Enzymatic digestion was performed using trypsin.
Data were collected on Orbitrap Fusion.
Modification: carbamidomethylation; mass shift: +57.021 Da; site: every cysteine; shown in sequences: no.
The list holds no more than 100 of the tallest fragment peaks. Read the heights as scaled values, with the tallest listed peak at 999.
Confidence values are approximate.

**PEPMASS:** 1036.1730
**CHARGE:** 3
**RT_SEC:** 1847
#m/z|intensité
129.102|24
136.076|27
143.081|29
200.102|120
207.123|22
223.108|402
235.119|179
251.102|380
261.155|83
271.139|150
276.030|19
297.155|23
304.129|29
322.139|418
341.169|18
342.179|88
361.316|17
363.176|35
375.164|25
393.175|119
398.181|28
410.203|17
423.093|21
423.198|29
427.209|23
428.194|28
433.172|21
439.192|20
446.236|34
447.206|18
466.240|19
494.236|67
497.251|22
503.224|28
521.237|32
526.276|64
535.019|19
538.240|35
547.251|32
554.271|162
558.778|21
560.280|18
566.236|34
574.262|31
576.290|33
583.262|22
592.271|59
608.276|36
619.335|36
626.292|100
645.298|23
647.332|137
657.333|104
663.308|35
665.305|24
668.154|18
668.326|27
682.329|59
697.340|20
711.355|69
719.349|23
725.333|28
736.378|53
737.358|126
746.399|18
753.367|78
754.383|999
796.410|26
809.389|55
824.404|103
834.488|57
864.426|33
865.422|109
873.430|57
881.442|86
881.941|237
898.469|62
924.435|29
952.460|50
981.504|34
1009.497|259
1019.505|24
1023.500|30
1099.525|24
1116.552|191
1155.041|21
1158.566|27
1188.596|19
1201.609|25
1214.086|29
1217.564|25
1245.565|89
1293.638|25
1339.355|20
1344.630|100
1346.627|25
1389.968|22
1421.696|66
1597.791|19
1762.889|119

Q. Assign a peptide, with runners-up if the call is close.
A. SYAAQAAQGPYHVPPFPHAPHQPPNNANK (secure)

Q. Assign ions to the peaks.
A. {"y1-H2O": 129.102, "imm. Y": 136.076, "int AA": 143.081, "int AQ": 200.102, "int PH-CO": 207.123, "a2": 223.108, "int PH": 235.119, "b2": 251.102, "y2": 261.155, "int AAQ": 271.139, "b3-H2O": 304.129, "b3": 322.139, "int PPF": 342.179, "int PHQ": 363.176, "b4-H2O": 375.164, "b4": 393.175, "int PYH": 398.181, "int PPNN": 423.198, "y4": 446.236, "int PPNNA": 494.236, "int PYHV": 497.251, "b5-H2O": 503.224, "b5": 521.237, "y10++": 558.778, "y5": 560.280, "b6-H2O": 574.262, "int PPFPH": 576.290, "b6": 592.271, "int PPNNAN": 608.276, "b7-H2O": 645.298, "int PPFPHA": 647.332, "y6": 657.333, "b7": 663.308, "int PHAPHQ": 668.326, "y13++": 711.355, "y7-NH3": 737.358, "y7": 754.383, "y8-NH3": 865.422, "y16-NH3++": 873.430, "y16++": 881.941, "y9": 1019.505, "y10-NH3": 1099.525, "y10": 1116.552, "y21++": 1158.566, "y22-NH3++": 1214.086, "a12": 1217.564, "b12": 1245.565, "y24++": 1293.638, "b13": 1344.630, "y13": 1421.696, "y16": 1762.889}

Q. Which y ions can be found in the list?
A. y2, y4, y5, y6, y7, y9, y10, y13, y16, y21 and y24.

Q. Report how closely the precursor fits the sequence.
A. Calc. m/z 1036.1725, error +0.4 ppm.